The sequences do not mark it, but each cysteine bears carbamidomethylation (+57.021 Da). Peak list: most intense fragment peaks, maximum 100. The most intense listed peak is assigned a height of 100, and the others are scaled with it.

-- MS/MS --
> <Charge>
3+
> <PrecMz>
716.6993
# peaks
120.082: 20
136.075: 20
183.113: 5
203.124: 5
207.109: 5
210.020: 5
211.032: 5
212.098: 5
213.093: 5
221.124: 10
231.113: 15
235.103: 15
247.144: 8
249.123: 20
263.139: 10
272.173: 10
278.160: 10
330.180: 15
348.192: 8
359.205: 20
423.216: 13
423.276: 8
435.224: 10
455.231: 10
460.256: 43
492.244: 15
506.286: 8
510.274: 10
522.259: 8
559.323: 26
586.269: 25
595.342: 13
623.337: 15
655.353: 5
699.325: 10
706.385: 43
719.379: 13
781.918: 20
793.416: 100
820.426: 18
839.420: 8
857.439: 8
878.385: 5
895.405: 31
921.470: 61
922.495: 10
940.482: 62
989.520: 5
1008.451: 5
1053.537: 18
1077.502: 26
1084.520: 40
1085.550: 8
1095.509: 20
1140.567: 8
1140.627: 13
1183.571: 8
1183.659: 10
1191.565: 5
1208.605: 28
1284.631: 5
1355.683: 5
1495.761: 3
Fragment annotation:
272.173	y2 +PR
359.205	y3 +S
460.256	y4 +T
559.323	y5 +V
706.385	y6 +F
793.416	y7 +S
940.482	y8 +F
1140.627	y10 +SL
781.918	y14(2+)
455.231	b3 +KYY
586.269	b4 +M
895.405	b7 +PPD
1095.509	b9 +LS
1208.605	b10 +L
1355.683	b11 +F
922.495	y8-H2O
878.385	b7-NH3
1077.502	b9-H2O
1191.565	b10-NH3
247.144	internal FV
330.180	internal SLF-H2O
348.192	internal SLF
435.224	internal SLFS
120.082	imm. F
136.075	imm. Y
Best hit: KYYMPPDLSLFSFVTSPR
Match confidence: 0.95
Modifications: none; Chemical formula: C102H150N22O27S; Explained intensity: 57%; Backbone bonds with an ion: 12 of 17; Source protein: Hyaluronidase (SPAM1, A0A8D0SLY2); Location: 63-80; Organism: Sus scrofa; Residues whose order the peaks leave open: K1-Y3, P5-D7, P17-R18

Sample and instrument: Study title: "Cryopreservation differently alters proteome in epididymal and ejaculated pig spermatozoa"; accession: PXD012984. Species sampled: Sus scrofa domesticus. Experimental condition: material: spermatozoa. Peptides were generated by digestion with trypsin. Spectra were acquired on TripleTOF 5600.